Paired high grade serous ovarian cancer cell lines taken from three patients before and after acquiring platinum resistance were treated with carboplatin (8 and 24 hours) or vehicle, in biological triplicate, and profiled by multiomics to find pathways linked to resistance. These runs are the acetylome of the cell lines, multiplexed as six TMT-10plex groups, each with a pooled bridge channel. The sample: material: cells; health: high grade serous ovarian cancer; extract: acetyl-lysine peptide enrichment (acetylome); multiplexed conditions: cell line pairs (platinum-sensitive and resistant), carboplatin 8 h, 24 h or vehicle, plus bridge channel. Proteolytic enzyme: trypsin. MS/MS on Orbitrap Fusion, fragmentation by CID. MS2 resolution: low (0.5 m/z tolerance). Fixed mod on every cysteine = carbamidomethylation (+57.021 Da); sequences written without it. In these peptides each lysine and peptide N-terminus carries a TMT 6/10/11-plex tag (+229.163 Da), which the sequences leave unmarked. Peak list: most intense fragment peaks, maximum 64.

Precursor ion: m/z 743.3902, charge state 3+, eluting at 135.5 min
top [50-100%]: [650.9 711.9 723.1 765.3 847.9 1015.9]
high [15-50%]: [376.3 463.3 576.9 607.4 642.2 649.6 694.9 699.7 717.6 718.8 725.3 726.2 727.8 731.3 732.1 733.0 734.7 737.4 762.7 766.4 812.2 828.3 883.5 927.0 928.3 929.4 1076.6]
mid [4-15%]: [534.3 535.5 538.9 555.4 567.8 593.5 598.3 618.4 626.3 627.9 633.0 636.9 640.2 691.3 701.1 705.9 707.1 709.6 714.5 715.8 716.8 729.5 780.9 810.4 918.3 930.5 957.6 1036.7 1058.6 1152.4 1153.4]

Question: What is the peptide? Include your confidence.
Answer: LLVATTFTHSYPFCWR, confident

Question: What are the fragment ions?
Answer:
765.3	y5
928.3	y6
1152.4	y8
576.9	y8 2+
701.1	y10 2+
555.4	b3
626.3	b4
1076.6	b8
538.9	b8 2+
607.4	b9 2+
650.9	b10 2+
780.9	b12 2+
709.6	b5-H2O
957.6	b7-H2O
737.4	precursor-H2O 3+
766.4	y5 isotope
929.4	y6 isotope
1153.4	y8 isotope

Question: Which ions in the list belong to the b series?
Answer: b3, b4, b8, b9, b10 and b12.